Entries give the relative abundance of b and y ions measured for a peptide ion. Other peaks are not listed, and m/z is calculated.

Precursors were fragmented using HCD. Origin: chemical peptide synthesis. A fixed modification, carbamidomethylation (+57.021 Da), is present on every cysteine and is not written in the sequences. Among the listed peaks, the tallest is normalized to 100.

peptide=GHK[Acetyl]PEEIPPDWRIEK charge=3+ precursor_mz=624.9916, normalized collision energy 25
147.113 3 y1
195.088 6 b2
360.669 6 b6^2
365.193 18 b3
366.214 8 y5^2
417.211 6 b7^2
465.738 7 b8^2
472.253 3 y7^2
520.780 100 y8^2
577.322 5 y9^2
720.331 18 b6
731.420 4 y5
754.891 28 y12^2
833.415 41 b7
839.944 14 y13^2
846.447 1 y6
863.931 4 b14^2
943.500 19 y7
1040.552 30 y8
1142.548 1 b10

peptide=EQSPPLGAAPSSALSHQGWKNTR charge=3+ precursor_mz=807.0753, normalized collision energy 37
175.119 15 y1
258.108 18 b2
276.167 9 y2
390.210 16 y3
513.765 12 y8^2
518.305 17 y4
557.281 18 y9^2
649.342 7 y11^2
692.858 9 y12^2
704.384 15 y5
761.405 65 y6
784.900 100 y14^2
820.419 37 y15^2
855.937 12 y16^2
884.448 49 y17^2
889.464 58 y7
940.990 22 y18^2
989.516 45 y19^2
1026.523 31 y8
1038.043 33 y20^2
1113.555 48 y9
1226.639 16 y10
1297.676 15 y11
1384.708 8 y12
1471.740 10 y13
1568.793 53 y14
1639.830 9 y15
1978.025 6 y19

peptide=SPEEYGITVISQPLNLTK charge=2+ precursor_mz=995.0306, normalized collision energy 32
147.113 4 y1
185.092 20 b2
248.160 10 y2
314.135 32 b3
361.245 8 y3
443.177 51 b4
475.287 15 y4
588.372 3 y5
606.241 18 b5
663.262 23 b6
685.424 100 y6
776.346 17 b7
813.483 6 y7
877.394 7 b8
900.515 40 y8
976.462 5 b9
1013.599 42 y9
1089.546 3 b10
1112.667 22 y10
1213.715 57 y11
1326.799 10 y12
1383.821 33 y13
1546.884 13 y14
1675.927 4 y15
1804.969 2 y16

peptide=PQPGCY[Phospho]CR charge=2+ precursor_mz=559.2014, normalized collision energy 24
226.119 58 b2
398.119 1 y5^2
446.646 35 y6^2
510.675 2 y7^2
795.231 2 y5
892.284 100 y6

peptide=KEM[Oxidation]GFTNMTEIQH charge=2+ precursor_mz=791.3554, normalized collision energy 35
156.077 100 y1
258.145 3 b2
284.135 11 y2
397.219 7 y3
405.180 3 b3
526.262 5 y4
609.270 4 b5
627.310 4 y5
710.318 2 b6
758.350 2 y6
824.361 6 b7
872.393 3 y7
973.441 4 y8
1185.491 7 b10
1298.576 2 b11

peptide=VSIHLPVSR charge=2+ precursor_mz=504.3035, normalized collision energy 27
175.119 4 y1
187.108 7 b2
262.151 2 y2
354.711 82 y6^2
411.253 53 y7^2
437.251 29 b4
454.769 44 y8^2
458.272 100 y4
550.335 23 b5
571.356 51 y5
708.415 33 y6
746.456 1 b7
821.499 6 y7
908.531 2 y8

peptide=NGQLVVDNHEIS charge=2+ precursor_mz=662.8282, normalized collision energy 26
106.050 3 y1
172.072 10 b2
219.134 5 y2
300.130 100 b3
413.214 56 b4
485.235 6 y4
512.283 24 b5
553.765 16 b10^2
577.296 6 y10^2
599.278 11 y5
605.807 2 y11^2
610.307 6 b11^2
611.351 5 b6
714.305 33 y6
726.378 2 b7
813.374 77 y7
912.442 63 y8
1025.526 46 y9
1106.522 6 b10
1153.585 2 y10
1210.606 1 y11

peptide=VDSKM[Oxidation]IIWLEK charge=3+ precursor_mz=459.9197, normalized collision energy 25
147.113 6 y1
215.103 14 b2
276.155 12 y2
288.163 4 y4^2
344.705 1 y5^2
345.678 7 b6^2
389.239 12 y3
402.220 3 b7^2
430.230 1 b4
538.812 6 y8^2
575.319 79 y4
577.265 4 b5
582.328 53 y9^2
639.842 100 y10^2
688.403 12 y5
690.349 34 b6
801.487 6 y6
803.433 5 b7
948.522 8 y7

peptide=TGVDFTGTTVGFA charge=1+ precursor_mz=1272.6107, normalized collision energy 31
159.076 16 b2
237.123 16 y2
258.145 18 b3
373.172 100 b4
393.213 22 y4
520.240 92 b5
621.288 84 b6
678.309 72 b7
779.357 38 b8
880.405 38 b9
979.473 18 b10

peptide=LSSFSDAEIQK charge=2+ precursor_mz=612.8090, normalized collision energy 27
147.113 12 y1
201.123 48 b2
275.171 11 y2
288.155 6 b3
388.255 11 y3
435.224 2 b4
469.235 10 y8^2
512.751 7 y9^2
517.298 8 y4
522.256 1 b5
556.267 3 y10^2
588.335 19 y5
703.362 28 y6
708.320 1 b7
790.394 100 y7
837.362 3 b8
937.463 39 y8
950.447 1 b9
1024.495 100 y9
1078.505 2 b10
1111.527 53 y10

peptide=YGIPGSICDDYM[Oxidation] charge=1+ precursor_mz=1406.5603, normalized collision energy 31
166.053 11 y1
221.092 3 b2
329.117 16 y2
334.176 6 b3
444.144 4 y3
575.282 8 b6
688.366 6 b7
719.201 23 y5
832.285 4 y6
1073.391 100 y9

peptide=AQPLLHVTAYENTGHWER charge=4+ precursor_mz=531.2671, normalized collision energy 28
175.119 6 y1
200.103 32 b2
304.162 3 y2
314.154 3 y4^2
342.664 3 y5^2
393.188 3 y6^2
450.210 6 y7^2
490.241 9 y3
514.731 1 y8^2
533.915 8 y13^3
571.609 12 y14^3
596.263 7 y9^2
609.304 6 y15^3
627.300 8 y4
631.781 6 y10^2
641.655 100 y16^3
682.305 19 y11^2
684.321 13 y5
731.839 14 y12^2
785.369 6 y6
800.369 17 y13^2
856.911 8 y14^2
899.412 9 y7
1028.454 5 y8
1191.518 1 y9
1363.603 4 y11

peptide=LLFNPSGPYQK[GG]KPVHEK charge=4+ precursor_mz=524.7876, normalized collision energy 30
147.113 4 y1
227.175 25 b2
276.155 5 y2
305.171 2 y5^2
374.244 3 b3
413.214 10 y3
456.586 9 y10^3
475.593 2 y11^3
488.287 14 b4
490.288 4 y7^2
504.604 1 y12^3
536.955 45 y13^3
554.317 4 y8^2
574.969 3 y14^3
585.340 2 b5
609.336 20 y5
635.849 9 y9^2
684.375 28 y10^2
712.886 59 y11^2
729.393 2 b7
737.430 7 y6
756.402 27 y12^2
804.928 100 y13^2
861.950 13 y14^2
935.484 2 y15^2
979.568 5 y7
1107.627 2 y8
1270.690 1 y9

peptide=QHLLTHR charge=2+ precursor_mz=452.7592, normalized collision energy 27
175.119 25 y1
266.125 14 b2
312.178 16 y2
320.200 2 y5^2
379.209 10 b3
388.730 31 y6^2
413.226 54 y3
526.310 68 y4
639.394 100 y5
776.453 2 y6